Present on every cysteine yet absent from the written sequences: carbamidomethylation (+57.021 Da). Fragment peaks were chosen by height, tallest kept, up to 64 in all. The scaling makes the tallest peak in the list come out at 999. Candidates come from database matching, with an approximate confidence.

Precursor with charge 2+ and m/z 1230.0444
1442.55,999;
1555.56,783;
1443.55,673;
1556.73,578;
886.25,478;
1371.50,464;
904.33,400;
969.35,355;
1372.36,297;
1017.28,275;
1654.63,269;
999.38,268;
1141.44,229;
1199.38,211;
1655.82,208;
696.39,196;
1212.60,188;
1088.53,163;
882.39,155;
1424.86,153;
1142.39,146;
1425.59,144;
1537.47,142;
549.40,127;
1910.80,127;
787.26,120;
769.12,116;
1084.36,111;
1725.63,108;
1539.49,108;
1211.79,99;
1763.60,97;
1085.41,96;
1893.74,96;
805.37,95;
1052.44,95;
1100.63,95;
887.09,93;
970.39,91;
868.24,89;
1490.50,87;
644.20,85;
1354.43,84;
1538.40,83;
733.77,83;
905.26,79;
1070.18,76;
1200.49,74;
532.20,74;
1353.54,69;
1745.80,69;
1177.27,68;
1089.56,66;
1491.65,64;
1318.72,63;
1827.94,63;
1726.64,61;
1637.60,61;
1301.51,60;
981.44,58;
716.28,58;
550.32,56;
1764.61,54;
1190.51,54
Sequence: EMLSGDTAVIAETGDSWFNCQK
Confidence: very strong
Elemental formula: C104H159N27O38S2
Theoretical neutral mass: 2458.0781 Da
Bond coverage: 11 of 21
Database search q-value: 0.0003
Observed mass: 2458.074 Da
Matched peaks: 532.20 = y4-NH3, 696.39 = y5, 716.28 = b7-H2O, 787.26 = b8-H2O, 805.37 = b8, 882.39 = y6, 886.25 = b9-H2O, 887.09 = b9-H2O 13C, 904.33 = b9, 905.26 = b9 13C, 969.35 = y7, 970.39 = y7 13C, 999.38 = b10-H2O, 1084.36 = y8, 1085.41 = y8 13C, 1088.53 = b11, 1089.56 = b11 13C, 1141.44 = y9, 1142.39 = y9 13C, 1301.51 = b13-NH3, 1318.72 = b13, 1353.54 = y11-H2O, 1354.43 = y11-NH3, 1371.50 = y11, 1372.36 = y11 13C, 1425.59 = y12-NH3, 1442.55 = y12, 1443.55 = y12 13C, 1490.50 = b15, 1491.65 = b15 13C, 1555.56 = y13, 1556.73 = y13 13C, 1637.60 = y14-NH3, 1654.63 = y14, 1655.82 = y14 13C, 1725.63 = y15, 1726.64 = y15 13C, 1745.80 = b17-H2O, 1763.60 = b17, 1764.61 = b17 13C, 1910.80 = b18

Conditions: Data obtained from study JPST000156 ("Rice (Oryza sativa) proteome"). Sample organism: Oryza sativa. Recorded for this sample: material: undifferentiated cultured cells; extract: tryptic digest. Cleaved with trypsin. Instrument: LTQ Orbitrap. Fragments were measured at unit resolution, so match them within 0.5 m/z.